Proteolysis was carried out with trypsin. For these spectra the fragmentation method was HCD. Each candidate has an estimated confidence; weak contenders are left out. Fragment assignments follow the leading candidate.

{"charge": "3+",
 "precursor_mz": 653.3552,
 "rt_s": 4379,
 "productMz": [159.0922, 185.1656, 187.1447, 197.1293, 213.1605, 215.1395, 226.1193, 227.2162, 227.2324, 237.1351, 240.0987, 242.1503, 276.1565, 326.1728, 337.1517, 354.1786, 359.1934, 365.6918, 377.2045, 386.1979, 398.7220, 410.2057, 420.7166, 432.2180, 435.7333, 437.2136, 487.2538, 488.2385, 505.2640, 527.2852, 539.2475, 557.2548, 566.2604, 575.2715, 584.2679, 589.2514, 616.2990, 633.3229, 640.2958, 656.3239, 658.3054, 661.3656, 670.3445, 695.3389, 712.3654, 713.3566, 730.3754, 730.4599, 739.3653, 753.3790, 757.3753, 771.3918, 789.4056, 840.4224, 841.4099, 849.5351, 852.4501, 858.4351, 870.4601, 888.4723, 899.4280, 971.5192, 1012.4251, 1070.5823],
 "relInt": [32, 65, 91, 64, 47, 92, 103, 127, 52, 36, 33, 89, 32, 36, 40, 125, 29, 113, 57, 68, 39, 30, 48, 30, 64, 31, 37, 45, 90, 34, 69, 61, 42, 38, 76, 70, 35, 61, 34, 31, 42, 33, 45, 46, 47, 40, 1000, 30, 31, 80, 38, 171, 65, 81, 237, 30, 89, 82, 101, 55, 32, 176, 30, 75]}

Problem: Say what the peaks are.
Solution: 276.1565 -> y(2)+; 377.2045 -> y(3)+; 505.2640 -> y(4)+; 633.3229 -> y(5)+; 730.3754 -> y(6)+; 365.6918 -> y(6)++; 858.4351 -> y(7)+; 971.5192 -> y(8)+; 1070.5823 -> y(9)+; 215.1395 -> b(2)+; 488.2385 -> b(5)+; 575.2715 -> b(6)+; 789.4056 -> b(8)+; 888.4723 -> b(9)+; 359.1934 -> y(3)-H2O+; 487.2538 -> y(4)-H2O+; 616.2990 -> y(5)-NH3+; 712.3654 -> y(6)-H2O+; 713.3566 -> y(6)-NH3+; 840.4224 -> y(7)-H2O+; 841.4099 -> y(7)-NH3+; 420.7166 -> y(7)-H2O++; 527.2852 -> y(9)-NH3++; 197.1293 -> b(2)-H2O+; 326.1728 -> b(3)-H2O+; 557.2548 -> b(6)-H2O+; 670.3445 -> b(7)-H2O+; 771.3918 -> b(8)-H2O+; 870.4601 -> b(9)-H2O+; 187.1447 -> a(2)+; 185.1656 -> VL-CO internal; 213.1605 -> VL internal; 226.1193 -> QP internal; 242.1503 -> LQ internal; 354.1786 -> QPQ internal; 584.2679 -> PQQTE internal

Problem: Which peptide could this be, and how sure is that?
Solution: LTESGSLTVVLQPQQTEK
Confidence: 99%

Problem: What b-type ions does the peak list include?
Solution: b2, b5, b6, b8 and b9.